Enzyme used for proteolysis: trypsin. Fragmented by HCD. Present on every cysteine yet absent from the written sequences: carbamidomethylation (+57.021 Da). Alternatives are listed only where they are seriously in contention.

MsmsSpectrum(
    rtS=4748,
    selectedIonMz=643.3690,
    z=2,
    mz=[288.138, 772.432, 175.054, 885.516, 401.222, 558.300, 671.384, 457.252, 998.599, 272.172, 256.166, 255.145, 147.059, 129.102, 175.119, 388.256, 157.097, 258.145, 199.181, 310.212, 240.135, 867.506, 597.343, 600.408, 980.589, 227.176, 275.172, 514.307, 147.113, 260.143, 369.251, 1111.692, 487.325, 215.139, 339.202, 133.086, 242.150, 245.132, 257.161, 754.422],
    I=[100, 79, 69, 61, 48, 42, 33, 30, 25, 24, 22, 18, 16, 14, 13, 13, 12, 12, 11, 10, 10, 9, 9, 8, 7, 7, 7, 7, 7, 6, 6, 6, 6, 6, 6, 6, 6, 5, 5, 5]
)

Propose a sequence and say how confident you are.
1) [Carbamyl]-MILLTLTGQPR, probability 99%

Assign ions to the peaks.
147.059 is a1; 175.054 is b1; 175.119 is y1; 199.181 is IL-CO internal; 215.139 is LT internal; 227.176 is IL internal; 255.145 is y2-NH3; 260.143 is a2; 272.172 is y2; 288.138 is b2; 401.222 is b3; 457.252 is y4; 514.307 is b4; 558.300 is y5; 597.343 is b5-H2O; 671.384 is y6; 754.422 is y7-H2O; 772.432 is y7; 867.506 is y8-H2O; 885.516 is y8; 980.589 is y9-H2O; 998.599 is y9; 1111.692 is y10